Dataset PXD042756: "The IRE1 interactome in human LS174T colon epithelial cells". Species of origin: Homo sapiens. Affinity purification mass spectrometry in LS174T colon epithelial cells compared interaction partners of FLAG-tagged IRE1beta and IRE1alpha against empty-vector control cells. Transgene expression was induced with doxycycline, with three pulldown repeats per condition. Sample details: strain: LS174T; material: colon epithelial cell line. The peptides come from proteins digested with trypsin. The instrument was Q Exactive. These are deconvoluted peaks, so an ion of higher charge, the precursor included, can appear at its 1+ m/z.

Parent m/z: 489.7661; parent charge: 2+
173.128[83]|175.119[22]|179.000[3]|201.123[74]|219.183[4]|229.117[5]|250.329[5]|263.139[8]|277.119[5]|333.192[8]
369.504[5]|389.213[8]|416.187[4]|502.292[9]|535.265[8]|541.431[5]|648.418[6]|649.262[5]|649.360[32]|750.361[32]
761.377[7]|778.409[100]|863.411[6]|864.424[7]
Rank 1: TVEFLVDR
Match confidence: 99%
PTMs: none; Formula: C44H71N11O14; Share of listed intensity explained: 76%; From protein: Pyruvate carboxylase, mitochondrial (PC, P11498)
Interpreted peaks: 175.119: y1 +R | 389.213: y3 +VD | 502.292: y4 +L | 649.360: y5 +F | 778.409: y6 +E | 201.123: b2 +TV | 761.377: y6-NH3 | 173.128: a2 | 229.117: int. VE | 277.119: int. EF